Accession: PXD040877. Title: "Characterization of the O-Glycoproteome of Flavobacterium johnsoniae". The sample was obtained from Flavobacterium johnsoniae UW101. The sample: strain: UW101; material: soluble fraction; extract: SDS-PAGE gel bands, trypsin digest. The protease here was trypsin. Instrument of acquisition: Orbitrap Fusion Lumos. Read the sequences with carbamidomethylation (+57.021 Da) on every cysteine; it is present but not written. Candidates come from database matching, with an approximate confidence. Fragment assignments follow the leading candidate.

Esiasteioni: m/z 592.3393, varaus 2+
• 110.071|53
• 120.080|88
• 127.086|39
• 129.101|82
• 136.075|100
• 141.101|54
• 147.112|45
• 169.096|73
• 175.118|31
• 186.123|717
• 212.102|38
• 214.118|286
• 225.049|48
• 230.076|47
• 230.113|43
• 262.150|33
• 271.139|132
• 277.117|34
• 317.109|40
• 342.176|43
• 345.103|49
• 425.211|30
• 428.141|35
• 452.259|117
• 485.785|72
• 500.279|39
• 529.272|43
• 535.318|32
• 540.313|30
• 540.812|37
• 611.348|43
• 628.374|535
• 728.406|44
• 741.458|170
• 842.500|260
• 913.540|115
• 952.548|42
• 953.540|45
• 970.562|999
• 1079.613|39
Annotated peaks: [(129.101, "y1-H2O"), (147.112, "y1"), (186.123, "a2"), (212.102, "int GAT-H2O"), (214.118, "b2"), (230.113, "int GAT"), (271.139, "b3"), (342.176, "b4"), (425.211, "b5-H2O"), (485.785, "y9^2+"), (535.318, "y10^2+"), (611.348, "y5-NH3"), (628.374, "y5"), (741.458, "y6"), (842.500, "y7"), (913.540, "y8"), (952.548, "y9-H2O"), (953.540, "y9-NH3"), (970.562, "y9")]
Match: NVGATLPIRDK (confident)
PTMs: none | Elemental formula: C51H90N16O16 | Monoisotopic mass: 1182.6721 Da | Share of listed intensity explained: 78% | Bonds covered: 7 of 10 | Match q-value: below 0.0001 | Protein: Candidate pectin or pectate lyase Polysaccharide lyase family 1 (Fjoh_4093, A5FCG8) | Residues: 429-439 | Organism: Flavobacterium johnsoniae | Precursor neutral mass: 1182.664 Da